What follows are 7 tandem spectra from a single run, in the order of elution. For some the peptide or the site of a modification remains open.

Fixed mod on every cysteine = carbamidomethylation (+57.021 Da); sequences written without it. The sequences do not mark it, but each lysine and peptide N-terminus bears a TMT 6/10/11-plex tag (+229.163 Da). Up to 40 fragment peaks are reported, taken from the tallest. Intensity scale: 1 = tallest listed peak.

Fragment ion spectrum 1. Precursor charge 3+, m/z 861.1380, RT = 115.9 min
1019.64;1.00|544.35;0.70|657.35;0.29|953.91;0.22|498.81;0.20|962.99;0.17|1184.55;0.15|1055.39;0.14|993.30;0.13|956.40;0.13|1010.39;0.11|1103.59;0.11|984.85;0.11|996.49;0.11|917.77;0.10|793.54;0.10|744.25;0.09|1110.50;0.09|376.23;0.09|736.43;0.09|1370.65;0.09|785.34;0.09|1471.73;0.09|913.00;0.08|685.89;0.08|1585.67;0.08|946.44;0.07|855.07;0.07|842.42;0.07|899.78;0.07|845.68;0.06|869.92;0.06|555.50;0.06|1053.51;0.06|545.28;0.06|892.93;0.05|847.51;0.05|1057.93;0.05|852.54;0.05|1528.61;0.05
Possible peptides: {"ATGSPTPTLEWTGGPGGQLPAK": "secure, 99%"}
Chemical formula: C110[13C]8H187N27[15N]2O35; Monoisotopic mass: 2580.3953 Da; Bond coverage: 12 of 21; From protein: Basement membrane-specific heparan sulfate proteoglycan core protein (HSPG2, P98160); Organism: Homo sapiens; Specificity: one end was not made by the enzyme; Order taken from the database: A1-T6, P7-L9, P15-G16, P20-A21
Annotated peaks: y1 = 376.23 | y8++ = 498.81 | y3 = 544.35 | y3 isotope = 545.28 | y4 = 657.35 | b11++ = 685.89 | b12++ = 736.43 | b6 = 744.25 | y5 = 785.34 | b14++ = 793.54 | y6 = 842.42 | precursor-H2O+++ = 855.07 | b18-H2O++ = 953.91 | b18++ = 962.99 | y8 = 996.49 | b19++ = 1019.64 | y9 = 1053.51 | b9 = 1055.39 | b21++ = 1103.59 | y10 = 1110.50 | b10 = 1184.55 | b11 = 1370.65 | b12 = 1471.73 | b13 = 1528.61 | b14 = 1585.67

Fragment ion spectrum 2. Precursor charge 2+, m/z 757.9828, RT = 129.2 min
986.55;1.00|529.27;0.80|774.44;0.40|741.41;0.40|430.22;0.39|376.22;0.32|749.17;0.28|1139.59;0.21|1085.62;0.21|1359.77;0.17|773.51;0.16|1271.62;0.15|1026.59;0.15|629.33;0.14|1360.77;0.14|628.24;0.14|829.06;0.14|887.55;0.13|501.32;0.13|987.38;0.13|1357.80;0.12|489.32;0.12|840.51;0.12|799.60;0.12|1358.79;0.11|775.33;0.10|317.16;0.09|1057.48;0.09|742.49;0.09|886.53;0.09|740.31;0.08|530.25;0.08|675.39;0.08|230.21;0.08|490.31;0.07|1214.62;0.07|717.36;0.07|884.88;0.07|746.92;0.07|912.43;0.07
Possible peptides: {"AEVVLGN(+0.98)IIK": "uncertain, 50%"}
Annotated peaks: y1 = 376.22 | b2 = 430.22 | y2 = 489.32 | a3 = 501.32 | b3 = 529.27 | b3 isotope = 530.25 | b4 = 628.24 | y4 = 717.36 | b5 = 741.41 | b5 isotope = 742.49 | precursor-H2O++ = 749.17 | y5 = 774.44 | y5 isotope = 775.33 | y6 = 887.55 | y7 = 986.55 | y7 isotope = 987.38 | b8 = 1026.59 | y8 = 1085.62 | b9 = 1139.59 | y9 = 1214.62

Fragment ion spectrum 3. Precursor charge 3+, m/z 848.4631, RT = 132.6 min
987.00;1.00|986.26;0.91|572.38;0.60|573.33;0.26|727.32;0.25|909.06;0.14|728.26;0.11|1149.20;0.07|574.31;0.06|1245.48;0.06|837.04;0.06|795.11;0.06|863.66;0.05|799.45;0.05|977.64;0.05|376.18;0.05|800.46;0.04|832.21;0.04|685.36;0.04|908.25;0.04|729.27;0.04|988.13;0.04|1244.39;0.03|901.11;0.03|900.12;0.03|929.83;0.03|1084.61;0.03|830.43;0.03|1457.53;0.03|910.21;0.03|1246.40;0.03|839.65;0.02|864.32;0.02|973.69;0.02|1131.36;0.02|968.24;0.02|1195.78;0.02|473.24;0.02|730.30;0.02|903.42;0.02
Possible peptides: {"ANPSQPPSDLGYTWNIPVK with an M+1 precursor": "favoured, 75%", "AN(+0.98)PSQPPSDLGYTWNIPVK": "outside chance, 10%"}
From protein: Glutamyl aminopeptidase (ENPEP, Q07075); Organism: Homo sapiens
Annotated peaks, assuming the first: y1 = 376.18 | y3 = 572.38 | y3 isotope = 573.33 | y4 = 685.36 | b5 = 727.32 | b5 isotope = 728.26 | y5 = 799.45 | b7-H2O = 903.42 | b16++ = 986.26

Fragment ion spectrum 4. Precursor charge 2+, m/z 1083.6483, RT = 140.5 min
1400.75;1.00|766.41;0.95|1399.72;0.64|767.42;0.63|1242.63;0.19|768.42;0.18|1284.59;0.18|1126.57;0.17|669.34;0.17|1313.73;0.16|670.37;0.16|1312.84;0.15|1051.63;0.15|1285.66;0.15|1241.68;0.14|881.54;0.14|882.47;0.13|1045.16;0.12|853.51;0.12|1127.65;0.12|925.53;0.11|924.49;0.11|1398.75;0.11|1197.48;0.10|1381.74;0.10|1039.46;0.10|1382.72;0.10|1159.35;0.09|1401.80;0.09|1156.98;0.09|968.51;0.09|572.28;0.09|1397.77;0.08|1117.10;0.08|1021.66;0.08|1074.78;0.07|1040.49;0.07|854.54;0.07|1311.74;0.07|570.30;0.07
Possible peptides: {"IQVVVLSASDASPPPVK with an M+1 precursor": "favoured, 75%"}
Annotated peaks: b3 = 570.30 | y3 = 572.28 | y4 or b4 = 669.34 | y5 = 766.41 | b5 = 768.42 | y6 or a6 = 853.51 | b6 = 881.54 | y7 = 924.49 | b7 = 968.51 | b8-H2O = 1021.66 | y8 = 1039.46 | y8 isotope = 1040.49 | precursor-NH3++ = 1074.78 | y9 or b9 = 1126.57 | y10 = 1197.48 | b10 = 1241.68 | y11 = 1284.59 | y11 isotope = 1285.66 | b12-H2O = 1381.74 | y12 = 1397.77 | b12 = 1399.72

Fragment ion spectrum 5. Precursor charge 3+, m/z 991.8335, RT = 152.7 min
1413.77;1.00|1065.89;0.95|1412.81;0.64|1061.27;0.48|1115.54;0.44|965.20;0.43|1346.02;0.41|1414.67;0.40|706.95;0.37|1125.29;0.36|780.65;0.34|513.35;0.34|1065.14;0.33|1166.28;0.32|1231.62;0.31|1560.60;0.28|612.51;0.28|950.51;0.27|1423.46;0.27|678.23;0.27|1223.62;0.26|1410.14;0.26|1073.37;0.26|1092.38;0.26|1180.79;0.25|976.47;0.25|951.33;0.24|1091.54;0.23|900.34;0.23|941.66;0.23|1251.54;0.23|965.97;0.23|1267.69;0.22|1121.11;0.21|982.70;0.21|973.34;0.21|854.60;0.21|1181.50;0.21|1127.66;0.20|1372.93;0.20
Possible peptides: {"ICSWSLDMLSHPQDSMELVHK with an M+2 precursor": "favoured, 80%"}
Annotated peaks: y2 = 513.35 | y3 = 612.51 | y10++ = 706.95 | b11++ = 780.65 | y5 = 854.60 | b14++ = 950.51 | b6 = 976.47 | b7 = 1091.54 | b18++ = 1180.79 | y10 = 1412.81

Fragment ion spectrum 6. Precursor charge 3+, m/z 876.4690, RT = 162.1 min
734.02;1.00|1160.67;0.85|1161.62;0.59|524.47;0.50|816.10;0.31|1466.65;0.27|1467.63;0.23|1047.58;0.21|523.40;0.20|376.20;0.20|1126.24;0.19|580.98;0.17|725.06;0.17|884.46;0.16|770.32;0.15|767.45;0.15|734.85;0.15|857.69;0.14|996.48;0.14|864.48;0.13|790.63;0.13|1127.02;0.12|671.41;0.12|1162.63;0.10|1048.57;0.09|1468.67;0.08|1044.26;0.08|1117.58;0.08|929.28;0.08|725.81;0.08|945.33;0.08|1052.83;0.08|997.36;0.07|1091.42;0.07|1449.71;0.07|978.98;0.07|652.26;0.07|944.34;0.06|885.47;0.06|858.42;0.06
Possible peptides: {"TNLIVNYLPQNMTQDEFK with an M+1 precursor": "probable, 85%"}
Chemical formula: C112[13C]8H190N26[15N]2O35S; Monoisotopic mass: 2625.3878 Da; Bond coverage: 11 of 17; From protein: ELAV-like protein 3 (ELAVL3, Q14576); Organism: Homo sapiens; Order taken from the database: T1-N2, P9-M12, T13-Q14
Annotated peaks: y1 = 376.20 | y2 = 523.40 | b7++ = 524.47 | b8++ = 580.98 | y3 = 652.26 | b4 = 671.41 | y10-H2O++ = 725.06 | y10++ = 734.02 | y4 = 767.45 | b5 = 770.32 | y11++ = 790.63 | b12++ = 816.10 | b13-H2O++ = 857.69 | b6 = 884.46 | b6 isotope = 885.47 | y13++ = 929.28 | y6 = 996.48 | y6 isotope = 997.36 | b7 = 1047.58 | b7 isotope = 1048.57 | b16++ = 1052.83 | y16++ = 1091.42 | b17++ = 1126.24 | b8 = 1160.67 | b8 isotope = 1161.62 | y10-NH3 = 1449.71 | y10 = 1466.65 | y10 isotope = 1467.63

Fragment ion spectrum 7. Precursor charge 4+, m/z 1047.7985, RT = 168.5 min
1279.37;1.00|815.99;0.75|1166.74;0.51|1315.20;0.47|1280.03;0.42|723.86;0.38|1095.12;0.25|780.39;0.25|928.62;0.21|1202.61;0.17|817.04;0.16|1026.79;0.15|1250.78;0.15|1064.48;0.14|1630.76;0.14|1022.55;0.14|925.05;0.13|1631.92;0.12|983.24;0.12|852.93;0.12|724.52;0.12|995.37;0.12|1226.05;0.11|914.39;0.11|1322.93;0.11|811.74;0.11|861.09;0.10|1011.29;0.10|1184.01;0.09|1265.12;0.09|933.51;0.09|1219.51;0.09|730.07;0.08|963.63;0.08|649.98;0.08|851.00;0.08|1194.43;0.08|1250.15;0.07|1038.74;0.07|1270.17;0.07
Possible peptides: {"RVEEIWQEFLAPGAPSAINLDSHSYEITSQ(+0.98)NVK": "outside chance, 25%", "RVEEIWQEFLAPGAPSAIN(+0.98)LDSHSYEITSQNVK": "outside chance, 20%", "RVEEIWQEFLAPGAPSAINLDSHSYEITSQNVK with an M+1 precursor": "outside chance, 15%", "RVEEIWQEFLAPGAPSAINLDSHSYEITSQN(+0.98)VK": "outside chance, 15%"}
Annotated peaks, assuming the first: b9++ = 723.86 | b10++ = 780.39 | b11++ = 815.99 | b14++ = 928.62 | y15++ = 983.24 | b27+++ = 1095.12 | y19++ = 1166.74 | y20-NH3++ = 1194.43 | y20++ = 1202.61 | b20++ = 1226.05 | y22++ = 1279.37 | y23++ = 1315.20 | b11 = 1630.76 | b11 isotope = 1631.92

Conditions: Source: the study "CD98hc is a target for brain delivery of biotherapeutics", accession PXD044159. The origin of the sample is Homo sapiens. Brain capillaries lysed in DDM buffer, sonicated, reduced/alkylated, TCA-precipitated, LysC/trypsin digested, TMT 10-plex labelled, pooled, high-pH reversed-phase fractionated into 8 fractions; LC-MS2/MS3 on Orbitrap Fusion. Protease used: trypsin. Spectra were recorded on Orbitrap Fusion using CID fragmentation. Fragment m/z values are accurate only to about 0.5.